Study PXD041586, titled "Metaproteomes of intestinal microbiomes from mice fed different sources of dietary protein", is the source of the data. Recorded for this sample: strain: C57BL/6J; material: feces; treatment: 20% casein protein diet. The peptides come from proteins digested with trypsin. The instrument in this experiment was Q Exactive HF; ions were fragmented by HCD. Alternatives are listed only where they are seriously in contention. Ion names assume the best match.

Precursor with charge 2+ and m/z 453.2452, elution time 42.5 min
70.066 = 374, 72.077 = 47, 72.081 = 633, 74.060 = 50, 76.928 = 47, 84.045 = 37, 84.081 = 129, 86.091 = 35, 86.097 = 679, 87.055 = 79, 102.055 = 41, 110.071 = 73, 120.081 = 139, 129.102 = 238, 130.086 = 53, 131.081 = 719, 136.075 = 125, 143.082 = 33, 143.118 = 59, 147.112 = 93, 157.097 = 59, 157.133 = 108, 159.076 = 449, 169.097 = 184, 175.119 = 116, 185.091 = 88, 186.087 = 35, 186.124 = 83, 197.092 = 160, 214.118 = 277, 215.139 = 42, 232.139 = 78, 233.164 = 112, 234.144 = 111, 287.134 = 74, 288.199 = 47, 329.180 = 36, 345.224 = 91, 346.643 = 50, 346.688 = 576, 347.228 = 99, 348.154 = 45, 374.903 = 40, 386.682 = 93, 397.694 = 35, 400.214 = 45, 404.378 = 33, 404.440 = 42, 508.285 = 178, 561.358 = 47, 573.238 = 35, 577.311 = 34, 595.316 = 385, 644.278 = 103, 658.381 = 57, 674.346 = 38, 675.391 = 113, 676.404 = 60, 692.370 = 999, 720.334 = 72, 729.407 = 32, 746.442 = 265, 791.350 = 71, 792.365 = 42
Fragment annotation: 175.119 y1 +R, 232.139 y2 +G, 345.224 y3 +I, 508.285 y4 +Y, 595.316 y5 +S, 692.370 y6 +P, 346.688 y6^2, 214.118 b2 +VN, 674.346 b6, 577.311 y5-H2O, 197.092 b2-NH3, 186.124 a2, 157.097 int PS-CO, 185.091 int PS, 348.154 int PSY, 70.066 immonium P, 72.081 immonium V, 86.097 immonium L/I, 87.055 immonium N, 136.075 immonium Y
ID: VNPSYIGR
Confidence: 99%
Mods: none; Formula: C40H64N12O12; Calculated mass: 904.4767 Da; Mass error: -0.9 ppm; Matched intensity: 54%; Bond coverage: 6 of 7; Protein match: Polymeric immunoglobulin receptor (Pigr, O70570); Protein positions: 183-190